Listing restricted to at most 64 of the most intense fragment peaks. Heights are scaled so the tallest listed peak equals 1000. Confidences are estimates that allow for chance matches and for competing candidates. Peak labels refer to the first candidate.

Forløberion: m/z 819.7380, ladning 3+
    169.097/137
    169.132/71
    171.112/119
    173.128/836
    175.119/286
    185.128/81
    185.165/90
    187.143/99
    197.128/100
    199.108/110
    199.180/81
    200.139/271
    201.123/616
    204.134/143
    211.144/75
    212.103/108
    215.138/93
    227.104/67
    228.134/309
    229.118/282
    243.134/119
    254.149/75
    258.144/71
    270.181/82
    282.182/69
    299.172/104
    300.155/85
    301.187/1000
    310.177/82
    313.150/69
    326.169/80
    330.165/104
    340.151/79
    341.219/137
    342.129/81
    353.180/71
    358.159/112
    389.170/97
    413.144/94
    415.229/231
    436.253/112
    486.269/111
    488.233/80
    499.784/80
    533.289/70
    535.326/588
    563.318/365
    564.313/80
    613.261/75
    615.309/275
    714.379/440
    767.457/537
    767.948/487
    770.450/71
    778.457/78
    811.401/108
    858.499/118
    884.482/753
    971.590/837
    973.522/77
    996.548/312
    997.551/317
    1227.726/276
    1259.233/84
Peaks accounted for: y2 = 204.134; y3 = 301.187; y4 = 415.229; y5 = 486.269; y6 = 615.309; y7 = 714.379; y9 = 884.482; b2 = 201.123; b3 = 330.165; b5-H2O = 613.261; a2 = 173.128; GIV internal = 270.181; VEA internal = 300.155; DLE-H2O internal = 340.151; DLE internal = 358.159
Ranked matches:
  SIEWDLEDLEETIGIVEANPGK	probable, 90%
Mods: none | Chemical formula: C108H169N25O40 | Monoisotopic mass: 2456.1959 Da | Precursor mass error: -1.5 ppm | From protein: Syntaxin-10 (STX10, O60499) | Protein positions: 56-77 | Species: Homo sapiens | Measured neutral mass: 2456.192 Da | Residues whose order the peaks leave open: S1-I2, W4-I13, G14-I15, G21-K22

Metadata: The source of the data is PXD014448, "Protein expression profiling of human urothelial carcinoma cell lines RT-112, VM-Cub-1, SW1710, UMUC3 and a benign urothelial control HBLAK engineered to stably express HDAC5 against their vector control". Origin (species): Homo sapiens. enzyme=trypsin. Peptides were fragmented with HCD and the spectra were recorded on Q Exactive.